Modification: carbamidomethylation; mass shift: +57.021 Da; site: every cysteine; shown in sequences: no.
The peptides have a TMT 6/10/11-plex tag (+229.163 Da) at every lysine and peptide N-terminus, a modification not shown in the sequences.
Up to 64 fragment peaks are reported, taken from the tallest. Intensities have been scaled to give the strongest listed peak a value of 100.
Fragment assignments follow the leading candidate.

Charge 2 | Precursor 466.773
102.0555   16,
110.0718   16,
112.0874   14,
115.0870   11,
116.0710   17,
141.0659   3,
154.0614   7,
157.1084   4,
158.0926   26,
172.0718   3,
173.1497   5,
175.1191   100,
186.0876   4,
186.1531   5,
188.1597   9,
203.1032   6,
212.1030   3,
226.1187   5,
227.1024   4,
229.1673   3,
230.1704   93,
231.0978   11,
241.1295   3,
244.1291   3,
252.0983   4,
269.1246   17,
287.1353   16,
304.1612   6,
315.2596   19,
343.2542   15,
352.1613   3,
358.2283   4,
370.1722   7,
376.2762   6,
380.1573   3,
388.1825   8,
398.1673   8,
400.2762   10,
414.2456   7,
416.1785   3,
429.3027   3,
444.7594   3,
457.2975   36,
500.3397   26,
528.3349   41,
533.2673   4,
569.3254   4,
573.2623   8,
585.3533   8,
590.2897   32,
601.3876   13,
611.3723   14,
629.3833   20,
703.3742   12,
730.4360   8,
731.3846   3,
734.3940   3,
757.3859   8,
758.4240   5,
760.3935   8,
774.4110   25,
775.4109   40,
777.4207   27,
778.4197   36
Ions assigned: 175.12: y1 +R | 304.16: y2 +E | 533.27: y5 +GAT | 590.29: y6 +G | 343.25: b1 +I | 400.28: b2 +G | 457.30: b3 +G | 528.33: b4 +A | 629.38: b5 +T | 758.42: b6 +E | 157.11: y1-H2O | 158.09: y1-NH3 | 287.14: y2-NH3 | 388.18: y3-NH3 | 573.26: y6-NH3 | 611.37: b5-H2O | 315.26: a1 | 429.30: a3 | 500.34: a4 | 601.39: a5 | 186.09: GGA internal | 203.10: TE-CO internal | 231.10: TE internal | 102.06: imm. E | 112.09: imm. R-NH3 | 230.17: tag ion
Best match: IGGATER
Reliability: very high
Mods: only the fixed ones
Chemical formula: C36[13C]4H70N11[15N]O13
Theoretical neutral mass: 931.5290 Da
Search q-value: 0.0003

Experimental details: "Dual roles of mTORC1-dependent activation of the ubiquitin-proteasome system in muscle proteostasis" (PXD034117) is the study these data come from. Origin (species): Mus musculus. Proteomics of mouse muscle with chronic mTORC1 stimulation through muscle-specific Tsc1 deletion, with or without PKB/Akt stimulation, compared with controls. The study tests how mTORC1 drives ubiquitin-proteasome system stimulation and muscle atrophy. Recorded for this sample: material: skeletal muscle. The digestion used trypsin. The mass spectrometer used for acquisition was Q Exactive HF.